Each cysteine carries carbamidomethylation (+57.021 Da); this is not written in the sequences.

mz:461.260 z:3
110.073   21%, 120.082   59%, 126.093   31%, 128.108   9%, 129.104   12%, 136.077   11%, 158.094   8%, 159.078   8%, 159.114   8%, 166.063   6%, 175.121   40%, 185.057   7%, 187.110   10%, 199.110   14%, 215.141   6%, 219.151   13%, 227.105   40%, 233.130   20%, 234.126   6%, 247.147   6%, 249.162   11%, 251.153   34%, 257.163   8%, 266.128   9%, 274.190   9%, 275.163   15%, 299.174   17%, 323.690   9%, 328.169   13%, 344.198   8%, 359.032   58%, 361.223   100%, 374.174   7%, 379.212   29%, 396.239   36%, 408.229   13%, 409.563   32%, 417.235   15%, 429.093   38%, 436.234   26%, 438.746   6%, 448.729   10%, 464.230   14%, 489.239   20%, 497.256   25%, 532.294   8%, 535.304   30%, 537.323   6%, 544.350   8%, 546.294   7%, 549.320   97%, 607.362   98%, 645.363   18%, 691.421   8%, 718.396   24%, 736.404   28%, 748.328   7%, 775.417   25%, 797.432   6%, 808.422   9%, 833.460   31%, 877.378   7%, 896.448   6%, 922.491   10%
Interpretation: IHQK[Acetyl]PEFVSVR - probable; alternatively [Acetyl]-IHQKPEFVSVR - outside chance
Modified residues: acetylation on K4
Elemental formula: C63H100N18O17
Theoretical neutral mass: 1380.7514 Da
Species: Homo sapiens
Annotated peaks (first sequence): [(110.073, "imm H"), (120.082, "imm F"), (126.093, "imm K(ac)-NH3"), (158.094, "y1-NH3"), (159.114, "internal-VS-CO"), (175.121, "y1"), (187.110, "internal-VS"), (199.110, "internal-PE-CO"), (219.151, "internal-FV-CO"), (227.105, "internal-PE"), (247.147, "internal-FV"), (251.153, "b2"), (257.163, "y2-NH3"), (266.128, "internal-HQ"), (274.190, "y2"), (275.163, "b4 2+"), (299.174, "internal-QK[Acetyl]"), (323.690, "b5 2+"), (344.198, "y3-NH3"), (361.223, "y3"), (374.174, "internal-PEF"), (379.212, "b3"), (408.229, "y7-H2O 2+"), (417.235, "y7 2+"), (436.234, "internal-HQK[Acetyl]"), (532.294, "b4-NH3"), (549.320, "b4"), (607.362, "y5"), (718.396, "y6-H2O"), (736.404, "y6"), (775.417, "b6"), (833.460, "y7"), (922.491, "b7")]

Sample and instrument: Species of origin: Homo sapiens. The peptides result from digestion with trypsin. Fragmentation was carried out by HCD.